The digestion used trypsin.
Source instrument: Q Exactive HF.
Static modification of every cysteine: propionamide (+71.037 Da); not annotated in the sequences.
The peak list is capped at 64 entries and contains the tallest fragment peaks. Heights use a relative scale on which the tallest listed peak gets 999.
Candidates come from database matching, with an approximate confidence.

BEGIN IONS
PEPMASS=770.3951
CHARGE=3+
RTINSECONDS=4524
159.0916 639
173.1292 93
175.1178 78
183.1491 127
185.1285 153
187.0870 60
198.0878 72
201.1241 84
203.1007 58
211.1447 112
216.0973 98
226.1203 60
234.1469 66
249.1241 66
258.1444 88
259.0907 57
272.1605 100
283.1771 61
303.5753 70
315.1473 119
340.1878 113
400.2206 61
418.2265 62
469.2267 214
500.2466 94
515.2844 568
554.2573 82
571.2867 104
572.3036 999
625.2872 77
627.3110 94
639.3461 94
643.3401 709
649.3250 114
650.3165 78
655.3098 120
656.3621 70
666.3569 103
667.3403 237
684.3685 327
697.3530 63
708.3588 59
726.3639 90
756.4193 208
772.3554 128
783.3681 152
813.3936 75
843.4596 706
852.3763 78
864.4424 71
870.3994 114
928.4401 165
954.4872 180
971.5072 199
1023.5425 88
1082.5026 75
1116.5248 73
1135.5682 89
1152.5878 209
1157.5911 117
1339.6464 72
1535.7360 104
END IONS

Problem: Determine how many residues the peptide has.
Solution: Residues: 22.

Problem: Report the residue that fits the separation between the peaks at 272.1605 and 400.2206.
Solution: The difference is 128.0601, which corresponds to glutamine (Q), residue mass 128.0586.

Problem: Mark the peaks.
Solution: y6 at 572.3036, y7 at 643.3401, y9 at 843.4596, immonium W at 159.0916, y5 at 515.2844, b7 at 684.3685, b7-NH3 at 667.3403, int PLEE at 469.2267, b11 at 1152.5878, y8 at 756.4193, y10 at 971.5072, y10-NH3 at 954.4872, b2 at 185.1285, int PLEEWQ at 783.3681, int LP-CO at 183.1491, int PLEEW at 655.3098, int WQ at 315.1473, y11 at 1157.5911, int PLE at 340.1878, int LP at 211.1447, b14-H2O at 1535.7360, b6 at 571.2867, b7-H2O at 666.3569, b3 at 272.1605, int SQ at 216.0973, int SL-CO at 173.1292, b11-NH3 at 1135.5682, b10 at 1023.5425, y5^2+ at 258.1444, int SL at 201.1241, b6-NH3 at 554.2573, int SQ-H2O at 198.0878, y2 at 234.1469, y4 at 418.2265, b4 at 400.2206, int AGP at 226.1203, int EE at 259.0907

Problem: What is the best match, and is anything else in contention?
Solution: LASQGNLPLEEWQSLAGPPSSK
Assignment confidence: very high, 99%
Alternative assignments: none

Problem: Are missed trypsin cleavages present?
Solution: It has none.